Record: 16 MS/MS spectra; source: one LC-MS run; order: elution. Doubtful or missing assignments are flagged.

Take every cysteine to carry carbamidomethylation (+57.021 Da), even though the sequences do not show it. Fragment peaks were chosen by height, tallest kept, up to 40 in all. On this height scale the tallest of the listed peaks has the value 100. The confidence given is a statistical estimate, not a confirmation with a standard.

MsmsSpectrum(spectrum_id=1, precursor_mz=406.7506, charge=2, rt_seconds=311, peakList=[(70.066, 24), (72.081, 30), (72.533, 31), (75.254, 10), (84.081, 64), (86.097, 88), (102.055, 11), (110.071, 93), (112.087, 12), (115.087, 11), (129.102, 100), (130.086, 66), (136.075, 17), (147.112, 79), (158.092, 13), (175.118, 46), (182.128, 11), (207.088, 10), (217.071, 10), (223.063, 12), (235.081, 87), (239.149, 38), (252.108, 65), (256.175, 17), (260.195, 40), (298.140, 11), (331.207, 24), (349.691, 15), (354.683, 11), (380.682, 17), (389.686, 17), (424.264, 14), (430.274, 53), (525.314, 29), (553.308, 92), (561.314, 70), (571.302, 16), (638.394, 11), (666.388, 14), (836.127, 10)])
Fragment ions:
147.112,y1+ +K
260.195,y2+ +L
256.175,b2+ +VR
424.264,b4+ +PA
553.308,b5+ +E
666.388,b6+ +L
129.102,y1-H2O+
130.086,y1-NH3+
239.149,b2-NH3+
525.314,a5+
638.394,a6+
298.140,internal-PAE
70.066,imm. P
72.081,imm. V
84.081,imm. K-NH3
86.097,imm. L/I
102.055,imm. E
112.087,imm. R-NH3
Proposed sequence: VRPAELK (0.98)
Monoisotopic mass: 811.4916 Da
From protein: Uncharacterized protein (NITMOv2_3773, A0A0K2GH35)
Observed mass: 811.487 Da

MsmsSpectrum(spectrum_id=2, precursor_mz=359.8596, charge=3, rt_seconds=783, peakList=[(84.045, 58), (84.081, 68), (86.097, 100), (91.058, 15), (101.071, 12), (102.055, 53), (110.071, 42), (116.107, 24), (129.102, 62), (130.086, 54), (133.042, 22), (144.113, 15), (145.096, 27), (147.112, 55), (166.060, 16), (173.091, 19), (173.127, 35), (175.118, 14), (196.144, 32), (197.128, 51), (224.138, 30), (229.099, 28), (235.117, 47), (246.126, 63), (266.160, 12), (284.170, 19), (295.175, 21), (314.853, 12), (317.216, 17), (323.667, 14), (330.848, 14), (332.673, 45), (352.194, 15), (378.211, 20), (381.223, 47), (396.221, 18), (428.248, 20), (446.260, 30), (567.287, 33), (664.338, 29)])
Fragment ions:
147.112,y1+ +K
284.170,y2+ +H
381.223,y3+ +P
567.287,y5+ +GE
664.338,y6+ +P
332.673,y6++
129.102,y1-H2O+
130.086,y1-NH3+
266.160,y2-H2O+
323.667,y6-H2O++
224.138,b2-H2O+
295.175,b3-H2O+
396.221,b4-H2O+
101.071,a1+
84.045,imm. E-H2O
84.081,imm. K-NH3
86.097,imm. L/I
102.055,imm. E
110.071,imm. H
Proposed sequence: QLATPGEPHK (0.99)
Monoisotopic mass: 1076.5615 Da
From protein: DUF1579 domain-containing protein (NITMOv2_0449, A0A0K2G7H0)
Observed mass: 1076.557 Da

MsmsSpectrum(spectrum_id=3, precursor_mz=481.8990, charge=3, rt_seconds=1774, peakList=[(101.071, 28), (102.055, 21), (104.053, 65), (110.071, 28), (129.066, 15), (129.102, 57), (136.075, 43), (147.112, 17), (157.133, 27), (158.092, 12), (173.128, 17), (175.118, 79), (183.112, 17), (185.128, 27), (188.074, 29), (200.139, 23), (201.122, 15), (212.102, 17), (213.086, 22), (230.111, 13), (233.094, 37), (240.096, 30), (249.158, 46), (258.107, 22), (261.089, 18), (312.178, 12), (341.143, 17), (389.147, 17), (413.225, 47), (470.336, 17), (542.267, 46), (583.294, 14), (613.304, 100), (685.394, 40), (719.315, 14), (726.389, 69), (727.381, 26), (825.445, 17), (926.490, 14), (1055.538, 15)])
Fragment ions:
175.118,y1+ +R
312.178,y2+ +H
413.225,y3+ +T
542.267,y4+ +E
613.304,y5+ +A
726.389,y6+ +L
825.445,y7+ +V
926.490,y8+ +T
1055.538,y9+ +E
261.089,b2+ +ME
389.147,b3+ +Q
158.092,y1-NH3+
583.294,y10-H2O++
233.094,a2+
157.133,internal-LA-CO
173.128,internal-TV-CO
183.112,internal-TV-H2O
185.128,internal-LA
201.122,internal-TV
230.111,internal-EQ-CO
240.096,internal-EQ-H2O
258.107,internal-EQ
101.071,imm. Q
102.055,imm. E
104.053,imm. M
110.071,imm. H
Proposed sequence: MEQETVLAETHR (0.99)
Monoisotopic mass: 1442.6824 Da
From protein: Malto-oligosyltrehalose synthase (NITMOv2_3876, A0A0K2GH20)
Observed mass: 1442.675 Da

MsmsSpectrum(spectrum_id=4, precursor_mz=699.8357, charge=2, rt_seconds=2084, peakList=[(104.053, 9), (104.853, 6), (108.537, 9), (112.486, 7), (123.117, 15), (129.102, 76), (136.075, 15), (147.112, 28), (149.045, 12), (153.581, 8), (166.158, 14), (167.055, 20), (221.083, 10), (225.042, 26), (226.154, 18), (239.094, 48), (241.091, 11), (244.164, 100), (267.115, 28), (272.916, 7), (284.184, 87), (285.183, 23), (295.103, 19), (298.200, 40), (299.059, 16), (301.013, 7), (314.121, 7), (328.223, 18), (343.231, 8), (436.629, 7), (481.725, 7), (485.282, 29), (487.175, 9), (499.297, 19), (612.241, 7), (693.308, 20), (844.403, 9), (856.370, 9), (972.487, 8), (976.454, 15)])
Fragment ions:
147.112,y1+ +K
244.164,y2+ +P
343.231,y3+ +V
129.102,y1-H2O+
226.154,y2-H2O+
844.403,y8-NH3+
267.115,a2+
104.053,imm. M
136.075,imm. Y
Proposed sequence: MYKDQGADFVPK (0.90)
Monoisotopic mass: 1397.6649 Da
From protein: Putative Oligoendopeptidase F (NITMOv2_3603, A0A0K2GGB6)
Observed mass: 1397.657 Da

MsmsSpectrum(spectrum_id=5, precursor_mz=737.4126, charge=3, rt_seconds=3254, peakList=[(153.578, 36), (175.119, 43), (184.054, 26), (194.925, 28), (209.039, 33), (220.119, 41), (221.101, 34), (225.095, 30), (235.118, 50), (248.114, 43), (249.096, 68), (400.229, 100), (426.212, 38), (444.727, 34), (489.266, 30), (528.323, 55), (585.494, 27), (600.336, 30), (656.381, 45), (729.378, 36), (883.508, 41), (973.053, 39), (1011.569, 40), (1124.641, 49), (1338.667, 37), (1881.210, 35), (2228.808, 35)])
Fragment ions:
175.119,y1+ +R
400.229,y4+ +PAG
528.323,y5+ +K
656.381,y6+ +Q
883.508,y8+ +QV
1011.569,y9+ +Q
1124.641,y10+ +L
973.053,y18++
444.727,b8++
600.336,b11++ +VVL
248.114,b2-H2O+
249.096,b2-NH3+
235.118,internal-HP
Proposed sequence: QHPHFLGAVVLQQVQKPAGR (0.90)
Monoisotopic mass: 2209.2232 Da
From protein: DUF262 domain-containing protein (NITMOv2_3340, A0A0K2GFJ8)
Observed mass: 2209.216 Da

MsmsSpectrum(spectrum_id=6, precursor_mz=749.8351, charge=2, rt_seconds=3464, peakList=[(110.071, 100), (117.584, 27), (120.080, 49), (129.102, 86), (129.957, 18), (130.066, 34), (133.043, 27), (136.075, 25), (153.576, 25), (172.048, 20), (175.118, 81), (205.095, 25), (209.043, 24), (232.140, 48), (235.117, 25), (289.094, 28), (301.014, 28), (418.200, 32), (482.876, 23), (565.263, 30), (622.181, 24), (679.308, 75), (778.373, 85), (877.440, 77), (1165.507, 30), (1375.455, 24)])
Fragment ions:
175.118,y1+ +R
232.140,y2+ +G
418.200,y4+ +GE
565.263,y5+ +F
679.308,y6+ +N
778.373,y7+ +V
877.440,y8+ +V
1165.507,y10+ +CQ
205.095,b2+ +FG
289.094,internal-CQ
120.080,imm. F
133.043,imm. C(cam)
Proposed sequence: FGECQVVNFGEGR (0.99)
Monoisotopic mass: 1497.6671 Da
From protein: S-adenosylmethionine decarboxylase (NITMOv2_0590, A0A0K2G7S7)
Observed mass: 1497.656 Da

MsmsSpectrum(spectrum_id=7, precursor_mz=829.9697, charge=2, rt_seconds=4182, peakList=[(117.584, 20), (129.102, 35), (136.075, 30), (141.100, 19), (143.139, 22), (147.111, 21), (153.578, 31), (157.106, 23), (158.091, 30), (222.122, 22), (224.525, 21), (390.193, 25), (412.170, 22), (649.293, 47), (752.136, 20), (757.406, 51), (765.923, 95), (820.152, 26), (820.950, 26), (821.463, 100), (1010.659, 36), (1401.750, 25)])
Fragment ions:
147.111,y1+ +K
1010.659,y8+
649.293,b5+
129.102,y1-H2O+
821.463,p-NH3++
Proposed sequence: RTFEDWVVRPLLK (0.60) or anything else (0.40)
Observed mass: 1657.925 Da

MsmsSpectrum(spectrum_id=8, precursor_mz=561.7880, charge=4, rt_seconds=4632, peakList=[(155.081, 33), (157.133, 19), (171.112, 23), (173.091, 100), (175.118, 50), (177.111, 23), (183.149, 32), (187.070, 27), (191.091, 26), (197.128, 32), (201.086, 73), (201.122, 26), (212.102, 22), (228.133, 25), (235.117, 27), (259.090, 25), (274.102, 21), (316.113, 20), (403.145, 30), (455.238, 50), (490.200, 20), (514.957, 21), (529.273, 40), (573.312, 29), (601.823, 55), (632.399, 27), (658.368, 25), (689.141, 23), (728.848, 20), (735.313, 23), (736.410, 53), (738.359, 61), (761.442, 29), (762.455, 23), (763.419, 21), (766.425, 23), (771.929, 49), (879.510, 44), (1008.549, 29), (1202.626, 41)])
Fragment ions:
175.118,y1+ +R
766.425,y6+
879.510,y7+ +L
1008.549,y8+ +E
573.312,y9++ +H
1202.626,y10+ +G
601.823,y10++
658.368,y11++ +L
736.410,y13++ +GV
771.929,y14++ +A
514.957,y14+++
201.086,b2+ +AE
763.419,y14-NH3++
173.091,a2+
171.112,internal-VA
187.070,internal-GE
228.133,internal-LN
259.090,internal-EE
274.102,internal-ESG
316.113,internal-GEE
403.145,internal-ESGE
Proposed sequence: AESGEEVAGVLGHELNHVLQR (0.99)
Monoisotopic mass: 2243.1295 Da
From protein: Putative Peptidase, family M48 (NITMOv2_4560, A0A0K2GJA6)
Observed mass: 2243.123 Da
Further peaks fit a co-eluting peptide: HVFAPGELAELTASIK (3+), giving b4+ 455.238, y6+ 632.399, b7+ 738.359, y7+ 761.442

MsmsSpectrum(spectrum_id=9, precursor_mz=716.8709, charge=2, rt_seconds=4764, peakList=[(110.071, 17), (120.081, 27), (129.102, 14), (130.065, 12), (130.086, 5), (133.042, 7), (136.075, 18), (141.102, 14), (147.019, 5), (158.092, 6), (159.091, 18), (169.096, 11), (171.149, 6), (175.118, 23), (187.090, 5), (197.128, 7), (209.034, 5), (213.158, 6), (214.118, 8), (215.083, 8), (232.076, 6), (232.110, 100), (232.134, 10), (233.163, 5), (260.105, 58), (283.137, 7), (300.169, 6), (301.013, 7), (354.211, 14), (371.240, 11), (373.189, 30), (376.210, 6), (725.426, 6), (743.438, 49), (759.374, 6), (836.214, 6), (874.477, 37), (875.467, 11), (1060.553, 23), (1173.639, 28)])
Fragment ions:
175.118,y1+ +R
371.240,y3+ +PV
743.438,y7+
874.477,y8+ +M
1060.553,y9+ +W
1173.639,y10+ +L
260.105,b2+ +CV
373.189,b3+ +L
158.092,y1-NH3+
354.211,y3-NH3+
725.426,y7-H2O+
133.042,a1+
232.110,a2+
197.128,internal-PV
213.158,internal-VL
300.169,internal-LW
159.091,imm. W
Proposed sequence: CVLWMGTLTPVR (0.99)
Monoisotopic mass: 1431.7367 Da
From protein: Uncharacterized protein (NITMOv2_1731, A0A0K2GB05)
Observed mass: 1431.727 Da

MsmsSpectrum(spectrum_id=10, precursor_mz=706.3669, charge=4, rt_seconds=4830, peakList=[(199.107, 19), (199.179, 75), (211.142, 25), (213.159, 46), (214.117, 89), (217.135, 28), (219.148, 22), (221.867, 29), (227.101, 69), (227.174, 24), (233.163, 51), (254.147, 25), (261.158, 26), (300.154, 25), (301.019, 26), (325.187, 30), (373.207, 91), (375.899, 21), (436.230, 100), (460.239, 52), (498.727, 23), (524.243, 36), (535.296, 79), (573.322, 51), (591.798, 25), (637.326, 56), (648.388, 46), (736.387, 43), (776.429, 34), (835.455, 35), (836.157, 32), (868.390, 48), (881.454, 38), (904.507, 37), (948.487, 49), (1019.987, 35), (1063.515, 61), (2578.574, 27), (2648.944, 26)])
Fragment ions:
373.207,y3+ +PEK
460.239,y4+ +S
573.322,y5+ +L
736.387,y6+ +Y
835.455,y7+ +V
300.154,b3+ +ADL
881.454,b17++
Proposed sequence: ADLANLAQSHKELLAADPEVYLSPEK (0.90)
Monoisotopic mass: 2821.4498 Da
From protein: Aconitate hydratase A (acnA, A0A0K2G845)
Observed mass: 2821.438 Da

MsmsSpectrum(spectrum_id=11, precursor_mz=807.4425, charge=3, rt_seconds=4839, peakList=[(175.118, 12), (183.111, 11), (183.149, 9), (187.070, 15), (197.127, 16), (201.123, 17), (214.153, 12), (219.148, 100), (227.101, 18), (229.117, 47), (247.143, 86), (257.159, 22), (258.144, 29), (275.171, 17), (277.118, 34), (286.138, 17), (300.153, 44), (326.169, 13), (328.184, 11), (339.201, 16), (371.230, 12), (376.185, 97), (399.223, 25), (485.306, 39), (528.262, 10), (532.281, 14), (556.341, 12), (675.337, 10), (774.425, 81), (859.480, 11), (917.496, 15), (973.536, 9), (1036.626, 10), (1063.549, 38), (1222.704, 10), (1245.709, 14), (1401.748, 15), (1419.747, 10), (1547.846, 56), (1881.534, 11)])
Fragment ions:
275.171,y2+ +QK
485.306,y4+ +PI
556.341,y5+ +A
1036.626,y10+
1547.846,y15+
774.425,y15++
859.480,y17++ +AV
973.536,y19++ +LD
247.143,b2+ +VF
376.185,b3+ +E
257.159,y2-H2O+
258.144,y2-NH3+
371.230,y3-NH3+
219.148,a2+
187.070,internal-DA
197.127,internal-VP
201.123,internal-EV-CO
227.101,internal-PE
229.117,internal-EV
277.118,internal-FE
286.138,internal-DAV
300.153,internal-LDA
326.169,internal-VPE
328.184,internal-VLD
339.201,internal-PIQ
399.223,internal-VLDA
Proposed sequence: VFEVLDAVPEVADRPGAVAPIQK (0.90)
Monoisotopic mass: 2419.3111 Da
From protein: Multidrug resistance ABC transporter ATP-binding and permease (NITMOv2_2407, A0A0K2GDZ0)
Observed mass: 2419.306 Da

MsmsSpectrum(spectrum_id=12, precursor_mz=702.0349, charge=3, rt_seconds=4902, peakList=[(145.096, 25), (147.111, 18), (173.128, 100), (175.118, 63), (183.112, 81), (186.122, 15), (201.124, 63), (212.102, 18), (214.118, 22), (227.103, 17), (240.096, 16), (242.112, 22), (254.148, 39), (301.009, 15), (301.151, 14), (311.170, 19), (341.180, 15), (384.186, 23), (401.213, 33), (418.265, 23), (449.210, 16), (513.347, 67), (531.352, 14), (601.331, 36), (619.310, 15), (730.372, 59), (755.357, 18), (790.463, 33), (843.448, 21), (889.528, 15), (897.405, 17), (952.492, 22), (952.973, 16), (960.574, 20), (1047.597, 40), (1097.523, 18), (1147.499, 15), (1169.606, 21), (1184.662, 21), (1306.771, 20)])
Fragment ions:
147.111,y1+ +K
418.265,y4+ +GTL
531.352,y5+ +I
790.463,y8+ +TSA
889.528,y9+ +V
960.574,y10+ +A
1047.597,y11+ +S
1184.662,y12+ +H
952.492,y19++
201.124,b2+ +VT
513.347,y5-H2O+
183.112,b2-H2O+
254.148,b3-H2O+
341.180,b4-H2O+
173.128,a2+
Proposed sequence: VTASTMTDLHSAVTSAIGTLK (0.90)
Monoisotopic mass: 2103.0882 Da
From protein: Citrate synthase (prpC, A0A0K2G6L4)
Observed mass: 2103.083 Da
Further peaks fit a co-eluting peptide: ISPEVHGVYDYIESLPER (3+), giving y1+ 175.118, y3+ 401.213, y5+ 601.331, y6+ 730.372, b10+ 1097.523

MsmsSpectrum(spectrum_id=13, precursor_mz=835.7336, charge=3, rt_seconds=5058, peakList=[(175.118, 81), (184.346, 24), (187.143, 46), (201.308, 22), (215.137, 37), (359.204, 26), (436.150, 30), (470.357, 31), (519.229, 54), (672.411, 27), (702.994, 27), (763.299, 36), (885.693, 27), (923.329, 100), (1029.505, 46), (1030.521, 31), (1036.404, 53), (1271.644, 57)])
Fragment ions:
175.118,y1+ +R
359.204,y3+ +SP
519.229,y4+ +C
763.299,y6+ +ED
923.329,y7+ +C
1036.404,y8+ +I
215.137,b2+ +TI
1029.505,b9+
1271.644,b11+ +IE
187.143,a2+
Proposed sequence: TIDTVRVDEIEVVICEDCSPR (0.90)
Monoisotopic mass: 2504.1887 Da
From protein: Glycosyltransferase 2-like domain-containing protein (NITMOv2_3506, A0A0K2GG16)
Observed mass: 2504.179 Da

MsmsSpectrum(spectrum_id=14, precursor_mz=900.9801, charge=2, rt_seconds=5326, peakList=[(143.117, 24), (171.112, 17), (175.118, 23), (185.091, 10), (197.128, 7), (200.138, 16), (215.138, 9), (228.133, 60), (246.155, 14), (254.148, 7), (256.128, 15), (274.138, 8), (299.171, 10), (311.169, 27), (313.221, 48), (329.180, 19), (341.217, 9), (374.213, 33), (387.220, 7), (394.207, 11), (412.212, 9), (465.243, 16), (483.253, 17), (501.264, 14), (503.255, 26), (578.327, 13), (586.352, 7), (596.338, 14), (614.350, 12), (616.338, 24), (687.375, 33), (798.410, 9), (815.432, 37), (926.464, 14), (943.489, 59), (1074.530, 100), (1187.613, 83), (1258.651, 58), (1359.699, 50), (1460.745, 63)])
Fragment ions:
175.118,y1+ +R
246.155,y2+ +A
374.213,y3+ +Q
503.255,y4+ +E
616.338,y5+ +L
687.375,y6+ +A
815.432,y7+ +Q
943.489,y8+ +Q
1074.530,y9+ +M
1187.613,y10+ +L
1258.651,y11+ +A
1359.699,y12+ +T
1460.745,y13+ +T
171.112,b2+ +IG
228.133,b3+ +G
341.217,b4+ +I
614.350,b7+ +TTA
798.410,y7-NH3+
926.464,y8-NH3+
596.338,b7-H2O+
143.117,a2+
200.138,a3+
313.221,a4+
586.352,a7+
197.128,internal-IT-H2O
215.138,internal-IT
256.128,internal-TTA-H2O
274.138,internal-TTA
329.180,internal-GGIT
387.220,internal-ITTA
Proposed sequence: IGGITTALMQQALEQAR (0.99)
Monoisotopic mass: 1799.9564 Da
From protein: Polyribonucleotide nucleotidyltransferase (pnp, A0A0K2GJQ2)
Observed mass: 1799.946 Da

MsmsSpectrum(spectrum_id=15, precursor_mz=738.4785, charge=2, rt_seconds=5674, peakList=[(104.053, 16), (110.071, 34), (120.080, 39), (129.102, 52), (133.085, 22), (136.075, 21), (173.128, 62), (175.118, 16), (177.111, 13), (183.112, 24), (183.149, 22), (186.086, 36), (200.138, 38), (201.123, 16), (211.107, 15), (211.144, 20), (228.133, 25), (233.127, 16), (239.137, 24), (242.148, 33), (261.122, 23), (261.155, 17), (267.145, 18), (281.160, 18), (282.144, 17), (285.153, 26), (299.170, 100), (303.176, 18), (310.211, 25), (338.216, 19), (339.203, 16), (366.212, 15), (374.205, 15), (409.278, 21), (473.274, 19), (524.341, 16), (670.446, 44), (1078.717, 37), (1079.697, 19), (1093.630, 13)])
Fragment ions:
670.446,y6+
1078.717,y10+
186.086,b2+ +QG
299.170,b3+ +L
129.102,y1-H2O+
281.160,b3-H2O+
282.144,b3-NH3+
310.211,internal-LVP
409.278,internal-VPLV
524.341,internal-PLTLV
Proposed sequence: QGLVPLVVPLTLVK (0.90)
Monoisotopic mass: 1474.9487 Da
From protein: DUF1722 domain-containing protein (NITMOv2_0145, A0A0K2G6M9)
Observed mass: 1474.942 Da

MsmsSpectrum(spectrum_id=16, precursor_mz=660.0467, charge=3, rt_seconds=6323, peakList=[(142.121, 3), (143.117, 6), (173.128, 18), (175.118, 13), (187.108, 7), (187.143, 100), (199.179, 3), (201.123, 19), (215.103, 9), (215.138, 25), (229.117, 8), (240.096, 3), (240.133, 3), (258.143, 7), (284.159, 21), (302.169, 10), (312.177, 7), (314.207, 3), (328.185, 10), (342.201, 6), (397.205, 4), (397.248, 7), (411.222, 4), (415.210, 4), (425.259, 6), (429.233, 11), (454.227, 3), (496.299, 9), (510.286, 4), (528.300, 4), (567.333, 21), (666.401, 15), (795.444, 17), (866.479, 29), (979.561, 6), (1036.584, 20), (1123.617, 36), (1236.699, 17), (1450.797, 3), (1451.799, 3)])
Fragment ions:
175.118,y1+ +R
312.177,y2+ +H
425.259,y3+ +L
496.299,y4+ +A
567.333,y5+ +A
666.401,y6+ +V
795.444,y7+ +E
866.479,y8+ +A
979.561,y9+ +L
1036.584,y10+ +G
1123.617,y11+ +S
1236.699,y12+ +L
1450.797,y14+ +DV
215.138,b2+ +TL
302.169,b3+ +S
510.286,y10-NH3++
284.159,b3-H2O+
187.143,a2+
173.128,internal-LS-CO
187.108,internal-DV-CO
201.123,internal-LS
215.103,internal-DV
229.117,internal-ID
240.133,internal-LSG-H2O
258.143,internal-LSG
314.207,internal-LSL
328.185,internal-IDV
342.201,internal-LID
429.233,internal-SLID
1451.799,y14+ isotope
Proposed sequence: TLSLIDVLSGLAEVAALHR (0.99)
Monoisotopic mass: 1977.1259 Da
From protein: DNA mismatch repair protein MutS (mutS, A0A0K2GIR2)
Observed mass: 1977.118 Da

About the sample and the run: Sample source (organism): Nitrospira moscoviensis. Deep discovery proteomics of the nitrite-oxidizing bacterium Nitrospira moscoviensis grown on nitrite in a membrane bioreactor, to confirm expression of a genome-scale metabolic model. A soluble/whole-cell protein digest was split into 8 high pH reversed-phase fractions, and a membrane protein fraction was digested with five protease schemes; each was injected in duplicate. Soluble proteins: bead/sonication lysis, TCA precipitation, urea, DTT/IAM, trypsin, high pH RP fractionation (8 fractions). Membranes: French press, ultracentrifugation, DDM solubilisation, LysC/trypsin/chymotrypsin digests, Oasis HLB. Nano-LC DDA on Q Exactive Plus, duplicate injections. The sample: run type: fraction series; strain: M-1; genome: NZ_CP011801.1; material: cells; medium: NOB mineral salts medium with nitrite; setting: membrane bioreactor, steady state; extract: soluble protein fraction, high pH reversed-phase fractionated; fraction: high pH fraction 8. enzyme=trypsin.